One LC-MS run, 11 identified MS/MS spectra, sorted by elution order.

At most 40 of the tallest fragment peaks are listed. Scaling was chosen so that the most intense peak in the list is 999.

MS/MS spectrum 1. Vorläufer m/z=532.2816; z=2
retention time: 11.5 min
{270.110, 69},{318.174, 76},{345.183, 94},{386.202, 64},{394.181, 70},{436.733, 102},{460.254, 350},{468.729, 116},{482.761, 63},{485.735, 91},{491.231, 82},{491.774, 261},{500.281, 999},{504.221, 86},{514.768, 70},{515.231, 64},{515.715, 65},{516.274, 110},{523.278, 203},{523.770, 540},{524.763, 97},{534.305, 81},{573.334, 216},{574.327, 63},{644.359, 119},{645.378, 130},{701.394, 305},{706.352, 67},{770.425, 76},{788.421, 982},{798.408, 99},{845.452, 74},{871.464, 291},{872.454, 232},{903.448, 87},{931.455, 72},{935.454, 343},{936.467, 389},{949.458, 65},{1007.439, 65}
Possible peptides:
1. KM[Oxidation]SGAIGVER (confidence 99%)
Precursor error: -0.5 ppm
Measured neutral mass: 1062.549 Da
Assigned peaks: 460.254 (y4), 573.334 (y5 +I), 701.394 (y7 +GA), 788.421 (y8 +S), 935.454 (y9 +M[Oxidation]), 491.231 (b5), 386.202 (y3-17), 770.425 (y8-18), 871.464 (y9-64), 500.281 (parent-64^2), 523.278 (parent-18^2), 523.770 (parent-17^2)

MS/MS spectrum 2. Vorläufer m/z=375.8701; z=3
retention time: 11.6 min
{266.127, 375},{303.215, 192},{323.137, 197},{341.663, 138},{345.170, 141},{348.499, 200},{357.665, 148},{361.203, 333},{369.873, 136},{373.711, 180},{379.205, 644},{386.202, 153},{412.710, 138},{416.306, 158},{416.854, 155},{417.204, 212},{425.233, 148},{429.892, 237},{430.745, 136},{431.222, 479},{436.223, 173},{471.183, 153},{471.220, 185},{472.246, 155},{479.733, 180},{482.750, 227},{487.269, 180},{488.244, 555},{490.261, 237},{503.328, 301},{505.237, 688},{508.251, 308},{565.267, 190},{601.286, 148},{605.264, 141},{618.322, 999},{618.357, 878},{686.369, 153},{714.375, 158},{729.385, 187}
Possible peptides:
1. HQLEDSIRK (confidence 99%)
Precursor error: -4.7 ppm
Measured neutral mass: 1124.588 Da
Assigned peaks: 303.215 (y2 +RK), 416.306 (y3 +I), 503.328 (y4 +S), 618.357 (y5 +D), 430.745 (y7^2 +LE), 266.127 (b2 +HQ), 379.205 (b3 +L), 508.251 (b4 +E), 729.385 (y6-18), 361.203 (b3-18), 605.264 (b5-18), 369.873 (parent-18^3)

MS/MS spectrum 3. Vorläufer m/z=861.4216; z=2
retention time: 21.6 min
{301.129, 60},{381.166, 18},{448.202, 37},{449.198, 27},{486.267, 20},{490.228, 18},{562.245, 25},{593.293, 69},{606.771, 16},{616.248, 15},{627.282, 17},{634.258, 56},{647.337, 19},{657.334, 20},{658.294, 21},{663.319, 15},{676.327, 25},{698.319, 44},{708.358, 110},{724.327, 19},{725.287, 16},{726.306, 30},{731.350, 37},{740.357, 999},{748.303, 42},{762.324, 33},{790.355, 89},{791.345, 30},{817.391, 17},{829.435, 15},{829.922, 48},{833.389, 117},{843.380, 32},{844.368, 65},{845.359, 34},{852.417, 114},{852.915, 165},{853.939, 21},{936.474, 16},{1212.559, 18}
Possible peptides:
1. EIPGIM[Oxidation]EGTGKPEYGK (confidence 90%)
Precursor error: -3.2 ppm
Measured neutral mass: 1720.829 Da
Assigned peaks: 593.293 (y5), 936.474 (y9), 1212.559 (y11 +M[Oxidation]E), 606.771 (y11^2), 663.319 (y12^2 +I), 740.357 (y14^2 +PG), 657.334 (b6), 843.380 (b8 +EG), 708.358 (y14-64^2), 731.350 (y14-18^2), 852.417 (parent-18^2), 852.915 (parent-17^2)

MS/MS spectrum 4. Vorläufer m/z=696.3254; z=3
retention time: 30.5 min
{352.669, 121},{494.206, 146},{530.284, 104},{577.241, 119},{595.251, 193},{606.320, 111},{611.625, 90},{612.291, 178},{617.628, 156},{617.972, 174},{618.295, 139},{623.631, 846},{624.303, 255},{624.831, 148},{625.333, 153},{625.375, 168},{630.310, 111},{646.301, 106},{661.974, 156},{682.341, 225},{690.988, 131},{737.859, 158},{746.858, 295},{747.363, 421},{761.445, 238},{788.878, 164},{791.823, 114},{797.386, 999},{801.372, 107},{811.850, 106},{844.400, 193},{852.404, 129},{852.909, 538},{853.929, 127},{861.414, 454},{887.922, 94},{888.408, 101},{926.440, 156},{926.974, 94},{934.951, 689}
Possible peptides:
1. SMFQTEDMIDQHHILNK (confidence 90%)
Precursor error: -3.3 ppm
Measured neutral mass: 2085.954 Da
Assigned peaks: 761.445 (y6), 624.831 (y10^2), 682.341 (y11^2 +D), 746.858 (y12^2 +E), 797.386 (y13^2 +T), 861.414 (y14^2 +Q), 934.951 (y15^2 +F), 623.631 (y15^3), 494.206 (b4), 595.251 (b5 +T), 737.859 (y12-18^2), 788.878 (y13-17^2), 852.404 (y14-18^2), 852.909 (y14-17^2), 926.440 (y15-17^2), 577.241 (b5-18), 791.823 (b13-18^2), 625.333 (y10^2 iso1), 747.363 (y12^2 iso1)

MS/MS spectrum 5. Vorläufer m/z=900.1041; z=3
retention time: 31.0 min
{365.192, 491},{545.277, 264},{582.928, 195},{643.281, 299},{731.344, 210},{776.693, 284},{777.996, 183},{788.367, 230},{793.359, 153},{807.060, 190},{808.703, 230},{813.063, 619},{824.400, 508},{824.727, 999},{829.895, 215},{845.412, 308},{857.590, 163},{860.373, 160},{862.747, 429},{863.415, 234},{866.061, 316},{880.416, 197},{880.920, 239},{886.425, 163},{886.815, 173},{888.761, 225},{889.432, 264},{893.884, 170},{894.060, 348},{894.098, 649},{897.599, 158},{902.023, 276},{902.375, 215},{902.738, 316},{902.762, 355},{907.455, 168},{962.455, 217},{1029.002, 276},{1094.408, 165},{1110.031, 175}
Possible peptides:
1. INHDYIERPGEHNLAYWENSLK (confidence 90%)
Precursor error: -1.1 ppm
Measured neutral mass: 2697.290 Da
Assigned peaks: 907.455 (y15^2), 1110.031 (y18^2 +YIE), 365.192 (b3 +INH), 643.281 (b5 +DY), 731.344 (b12^2), 788.367 (b13^2 +N), 880.416 (b15^2 +LA), 894.098 (parent-18^3), 880.920 (b15^2 iso1)

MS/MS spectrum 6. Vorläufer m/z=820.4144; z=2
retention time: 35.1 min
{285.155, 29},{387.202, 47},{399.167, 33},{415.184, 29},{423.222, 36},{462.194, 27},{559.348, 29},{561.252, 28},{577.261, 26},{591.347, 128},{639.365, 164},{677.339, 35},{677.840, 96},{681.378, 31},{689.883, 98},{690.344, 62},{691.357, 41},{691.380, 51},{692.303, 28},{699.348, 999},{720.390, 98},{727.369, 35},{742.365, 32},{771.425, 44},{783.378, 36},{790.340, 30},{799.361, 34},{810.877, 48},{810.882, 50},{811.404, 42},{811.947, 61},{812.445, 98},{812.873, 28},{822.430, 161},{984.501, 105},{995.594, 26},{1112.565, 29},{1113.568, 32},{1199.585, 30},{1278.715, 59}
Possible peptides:
1. ELPTSQYTEPSFLK (confidence 90%)
Precursor error: +0.1 ppm
Measured neutral mass: 1638.814 Da
Assigned peaks: 591.347 (y5), 720.390 (y6 +E), 984.501 (y8 +YT), 1112.565 (y9 +Q), 1199.585 (y10 +S), 699.348 (y12^2 +PT), 690.344 (y12-18^2), 423.222 (b4-18), 811.404 (parent-18^2), 415.184 (internal TEPS), 577.261 (internal PTSQY), 1113.568 (y9 iso1)

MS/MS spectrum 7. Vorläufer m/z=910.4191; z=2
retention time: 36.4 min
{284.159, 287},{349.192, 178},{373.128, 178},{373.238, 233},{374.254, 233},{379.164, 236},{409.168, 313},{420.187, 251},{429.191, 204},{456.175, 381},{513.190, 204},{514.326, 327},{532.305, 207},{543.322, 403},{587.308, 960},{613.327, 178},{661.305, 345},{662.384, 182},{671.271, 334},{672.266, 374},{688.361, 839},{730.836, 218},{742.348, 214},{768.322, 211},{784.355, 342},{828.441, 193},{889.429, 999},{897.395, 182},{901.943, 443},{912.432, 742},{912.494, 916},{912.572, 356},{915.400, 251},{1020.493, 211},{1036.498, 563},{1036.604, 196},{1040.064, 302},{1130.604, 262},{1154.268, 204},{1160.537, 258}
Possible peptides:
1. TNYYEIFPSSDENLK (confidence 90%)
Precursor error: -4.2 ppm
Measured neutral mass: 1818.824 Da
Assigned peaks: 889.429 (y8), 1036.498 (y9 +F), 379.164 (b3 +TNY), 671.271 (b5 +YE), 784.355 (b6 +I)

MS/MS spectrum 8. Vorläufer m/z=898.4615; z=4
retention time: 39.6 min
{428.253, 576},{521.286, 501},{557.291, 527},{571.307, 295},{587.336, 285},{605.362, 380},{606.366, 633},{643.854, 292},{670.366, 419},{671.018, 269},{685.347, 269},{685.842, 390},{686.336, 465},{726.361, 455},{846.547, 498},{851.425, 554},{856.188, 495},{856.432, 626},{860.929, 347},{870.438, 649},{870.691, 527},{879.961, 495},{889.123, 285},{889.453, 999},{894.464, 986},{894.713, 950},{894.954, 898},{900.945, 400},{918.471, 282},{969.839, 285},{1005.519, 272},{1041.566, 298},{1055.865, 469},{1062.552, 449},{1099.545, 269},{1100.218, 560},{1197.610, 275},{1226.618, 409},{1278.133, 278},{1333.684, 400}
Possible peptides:
1. LGKEEGAELLTGGDVNHLGGDLEGGYYIKPTLFK (confidence 90%)
Precursor error: -3.8 ppm
Measured neutral mass: 3589.817 Da
Assigned peaks: 605.362 (y5), 846.547 (y7 +IK), 643.854 (y11^2), 428.253 (b4), 557.291 (b5 +E), 685.347 (b7 +GA), 571.307 (b11^2), 685.842 (b14^2 +GGD), 860.929 (b17^2 +VNH), 870.438 (y16-18^2), 726.361 (b15-18^2), 1197.610 (parent^3)

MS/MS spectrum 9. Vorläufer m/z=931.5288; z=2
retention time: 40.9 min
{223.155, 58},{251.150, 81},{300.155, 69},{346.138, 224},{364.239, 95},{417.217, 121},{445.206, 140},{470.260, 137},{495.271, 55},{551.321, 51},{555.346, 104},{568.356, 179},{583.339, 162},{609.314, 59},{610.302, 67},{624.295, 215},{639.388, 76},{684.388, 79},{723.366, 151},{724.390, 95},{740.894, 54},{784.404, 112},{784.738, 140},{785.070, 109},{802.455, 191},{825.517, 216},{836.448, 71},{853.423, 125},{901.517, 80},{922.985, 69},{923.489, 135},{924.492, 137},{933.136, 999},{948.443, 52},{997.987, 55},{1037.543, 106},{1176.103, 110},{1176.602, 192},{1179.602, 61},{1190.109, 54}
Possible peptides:
1. HILMDSGVALPAQIVLGK (confidence 90%)
Precursor error: -3.5 ppm
Measured neutral mass: 1861.043 Da
Assigned peaks: 825.517 (y8), 251.150 (b2 +HI), 364.239 (b3 +L), 495.271 (b4 +M), 610.302 (b5 +D), 853.423 (b8 +SGV), 1037.543 (b10 +AL), 223.155 (a2)
Probably mixed in: GIELGLTTQNIVTDNFK (2+), giving 300.155 (b3), 470.260 (b5), 624.295 (y5), 684.388 (b7), 723.366 (y6), 836.448 (y7), 1179.602 (y10)

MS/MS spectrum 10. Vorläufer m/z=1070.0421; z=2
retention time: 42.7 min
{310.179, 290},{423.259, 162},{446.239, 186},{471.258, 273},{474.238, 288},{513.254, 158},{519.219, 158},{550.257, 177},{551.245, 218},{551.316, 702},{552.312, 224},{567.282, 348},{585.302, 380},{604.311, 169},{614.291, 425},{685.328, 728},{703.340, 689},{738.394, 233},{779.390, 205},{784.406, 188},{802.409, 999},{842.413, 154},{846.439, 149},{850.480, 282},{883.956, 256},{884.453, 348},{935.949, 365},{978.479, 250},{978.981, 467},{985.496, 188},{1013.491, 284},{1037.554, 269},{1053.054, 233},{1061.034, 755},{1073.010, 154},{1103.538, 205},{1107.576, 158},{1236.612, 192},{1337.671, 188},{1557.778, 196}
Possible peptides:
1. LAGMTGTAVTEAGELWQIYK (confidence 99%)
Precursor error: -1.0 ppm
Measured neutral mass: 2138.070 Da
Assigned peaks: 310.179 (y2 +YK), 423.259 (y3 +I), 551.316 (y4 +Q), 850.480 (y6 +LW), 1107.576 (y9 +AGE), 1236.612 (y10 +E), 1337.671 (y11 +T), 883.956 (y16^2), 1013.491 (y19^2 +AGM), 474.238 (b5), 703.340 (b8 +GTA), 802.409 (b9 +V), 1103.538 (b12 +TEA), 513.254 (b6-18), 614.291 (b7-18), 685.328 (b8-18), 784.406 (b9-18), 446.239 (a5), 1061.034 (parent-18^2), 884.453 (y16^2 iso1)

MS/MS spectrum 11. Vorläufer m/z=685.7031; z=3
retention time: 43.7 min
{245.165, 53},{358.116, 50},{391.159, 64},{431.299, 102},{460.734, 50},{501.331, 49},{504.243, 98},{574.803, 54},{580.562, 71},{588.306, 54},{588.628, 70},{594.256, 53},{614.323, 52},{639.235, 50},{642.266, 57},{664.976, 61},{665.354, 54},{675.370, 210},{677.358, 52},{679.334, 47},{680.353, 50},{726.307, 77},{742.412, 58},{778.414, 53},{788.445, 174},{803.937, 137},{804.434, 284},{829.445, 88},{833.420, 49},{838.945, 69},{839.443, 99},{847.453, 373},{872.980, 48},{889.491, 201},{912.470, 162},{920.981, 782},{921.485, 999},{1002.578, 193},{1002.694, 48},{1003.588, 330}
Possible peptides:
1. TIFSTFENIITIEDGVKK (confidence 90%)
Precursor error: -3.0 ppm
Measured neutral mass: 2054.087 Da
Assigned peaks: 431.299 (y4), 675.370 (y6 +ED), 788.445 (y7 +I), 889.491 (y8 +T), 1002.578 (y9 +I), 803.937 (y14^2), 847.453 (y15^2 +S), 920.981 (y16^2 +F), 614.323 (y16^3), 838.945 (y15-17^2), 912.470 (y16-17^2), 679.334 (b6-18), 391.159 (internal FEN), 504.243 (internal FENI), 839.443 (y15-17^2 iso1), 921.485 (y16^2 iso1)

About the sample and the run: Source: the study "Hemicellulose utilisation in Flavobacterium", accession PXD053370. Sample organism: Flavobacterium sp. F52. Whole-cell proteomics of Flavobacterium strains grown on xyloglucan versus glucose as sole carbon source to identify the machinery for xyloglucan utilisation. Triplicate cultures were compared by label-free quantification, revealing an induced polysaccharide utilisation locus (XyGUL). The proteins underwent trypsin digestion. Measured on Orbitrap Fusion.